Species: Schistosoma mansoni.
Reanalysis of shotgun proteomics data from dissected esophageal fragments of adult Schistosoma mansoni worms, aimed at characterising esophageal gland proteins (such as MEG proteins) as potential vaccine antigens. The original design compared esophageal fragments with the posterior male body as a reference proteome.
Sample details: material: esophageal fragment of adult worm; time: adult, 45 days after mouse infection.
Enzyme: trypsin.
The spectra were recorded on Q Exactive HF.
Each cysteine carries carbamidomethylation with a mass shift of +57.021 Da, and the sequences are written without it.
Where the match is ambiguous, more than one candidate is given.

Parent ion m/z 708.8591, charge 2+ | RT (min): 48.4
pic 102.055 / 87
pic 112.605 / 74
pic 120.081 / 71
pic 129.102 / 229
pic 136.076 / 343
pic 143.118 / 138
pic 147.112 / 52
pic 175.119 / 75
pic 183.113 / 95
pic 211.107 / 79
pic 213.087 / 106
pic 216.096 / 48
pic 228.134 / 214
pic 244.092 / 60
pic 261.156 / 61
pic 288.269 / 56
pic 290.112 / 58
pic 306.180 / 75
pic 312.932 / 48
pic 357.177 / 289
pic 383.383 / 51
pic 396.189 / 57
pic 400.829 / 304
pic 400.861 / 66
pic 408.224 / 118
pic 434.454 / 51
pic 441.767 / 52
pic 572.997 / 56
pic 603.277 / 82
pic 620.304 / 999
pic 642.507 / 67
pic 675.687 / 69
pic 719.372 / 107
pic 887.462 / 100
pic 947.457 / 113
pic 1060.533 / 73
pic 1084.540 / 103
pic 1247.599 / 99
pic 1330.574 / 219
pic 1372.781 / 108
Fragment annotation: 620.304 is y5 | 357.177 is b3 | 129.102 is y1-H2O | 228.134 is b2 | 408.224 is y3 | 947.457 is y8 | 719.372 is y6 | 213.087 is internal PD | 102.055 is immonium E | 603.277 is y5-NH3 | 211.107 is b2-NH3 | 1060.533 is y9 | 120.081 is immonium F | 261.156 is y2 | 244.092 is internal NE | 147.112 is y1 | 216.096 is internal NE-CO
Suggested sequence: LNELNNVPDFNK [firm]
Modifications: none
Molecular formula: C62H97N17O21
Error: -0.6 ppm
Bonds covered: 8 of 11
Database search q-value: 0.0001
Species: Schistosoma mansoni
Neutral mass: 1415.704 Da